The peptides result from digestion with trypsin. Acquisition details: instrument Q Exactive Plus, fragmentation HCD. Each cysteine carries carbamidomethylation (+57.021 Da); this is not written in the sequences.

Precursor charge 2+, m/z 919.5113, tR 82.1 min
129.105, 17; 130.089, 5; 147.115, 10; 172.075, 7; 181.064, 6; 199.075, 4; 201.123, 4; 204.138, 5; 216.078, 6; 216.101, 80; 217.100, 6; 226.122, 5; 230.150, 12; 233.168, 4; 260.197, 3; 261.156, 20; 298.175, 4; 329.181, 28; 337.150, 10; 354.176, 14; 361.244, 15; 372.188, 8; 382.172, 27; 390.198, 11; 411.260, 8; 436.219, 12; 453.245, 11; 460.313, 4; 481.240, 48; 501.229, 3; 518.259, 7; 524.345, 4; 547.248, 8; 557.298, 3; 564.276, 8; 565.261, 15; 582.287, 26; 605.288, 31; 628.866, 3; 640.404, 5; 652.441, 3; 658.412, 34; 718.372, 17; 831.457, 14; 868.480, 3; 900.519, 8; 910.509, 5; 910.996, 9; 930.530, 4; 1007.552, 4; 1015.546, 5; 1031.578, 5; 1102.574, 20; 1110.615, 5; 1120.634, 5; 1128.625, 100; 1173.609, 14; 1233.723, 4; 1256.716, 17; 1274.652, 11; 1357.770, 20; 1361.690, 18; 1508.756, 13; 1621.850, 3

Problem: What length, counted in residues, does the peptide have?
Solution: It contains 18 residues.

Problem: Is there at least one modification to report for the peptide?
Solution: Yes, the peptide bears cyclisation to pyroglutamate on the N-terminus.

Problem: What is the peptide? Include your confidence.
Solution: (-17.03)-QVGNVTKPTVIISQEGGK [very likely, 90%]

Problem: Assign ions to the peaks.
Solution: 130.09 -> y1-NH3; 147.12 -> y1; 201.12 -> VT internal; 204.14 -> y2; 230.15 -> TK internal; 261.16 -> y3; 298.18 -> PTV internal; 329.18 -> ISQ internal; 354.18 -> a4; 372.19 -> y4-H2O; 382.17 -> b4; 390.20 -> y4; 411.26 -> PTVI internal; 453.25 -> a5; 481.24 -> b5; 501.23 -> y5-NH3; 518.26 -> y5; 524.35 -> PTVII internal; 564.28 -> b6-H2O; 565.26 -> b6-NH3; 582.29 -> b6; 605.29 -> y6; 628.87 -> y12++; 718.37 -> y7; 831.46 -> y8; 910.51 -> p-H2O++; 911.00 -> p-NH3++; 930.53 -> y9; 1007.55 -> b10; 1031.58 -> y10; 1110.62 -> y11-H2O; 1120.63 -> b11; 1128.63 -> y11; 1233.72 -> b12; 1256.72 -> y12; 1357.77 -> y13